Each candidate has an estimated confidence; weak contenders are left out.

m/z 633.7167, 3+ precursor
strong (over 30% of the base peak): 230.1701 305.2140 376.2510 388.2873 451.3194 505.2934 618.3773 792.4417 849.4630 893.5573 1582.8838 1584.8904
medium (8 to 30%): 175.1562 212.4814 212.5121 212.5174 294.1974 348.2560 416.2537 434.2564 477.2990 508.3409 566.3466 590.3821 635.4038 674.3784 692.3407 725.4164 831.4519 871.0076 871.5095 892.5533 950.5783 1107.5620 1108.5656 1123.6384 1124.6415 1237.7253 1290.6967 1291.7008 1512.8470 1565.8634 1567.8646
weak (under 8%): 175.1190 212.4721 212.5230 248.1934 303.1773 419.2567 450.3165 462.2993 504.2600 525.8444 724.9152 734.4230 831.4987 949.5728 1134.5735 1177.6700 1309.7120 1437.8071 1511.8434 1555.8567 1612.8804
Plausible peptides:
1) (+304.21)-AEIK(+304.21)GPEDK(+304.21) [0.99]
Intensity explained: 41%
Precursor neutral mass: 1898.128 Da
Order taken from the database: P6-E7
Peak identities:
mz,ion
451.3194,y1
566.3466,y2
792.4417,y4
849.4630,y5
376.2510,b1
505.2934,b2
618.3773,b3
525.8444,b4 2+
724.9152,b8 2+
831.4519,y5-H2O
348.2560,a1
477.2990,a2
590.3821,a3
305.2140,cleaved tag
725.4164,b8 2+ isotope

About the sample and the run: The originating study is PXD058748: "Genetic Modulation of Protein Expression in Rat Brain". The sample was sourced from Rattus norvegicus. Experimental condition: material: whole brain. Cleavage enzyme: trypsin. Instrument: Orbitrap Fusion (fragmentation by HCD).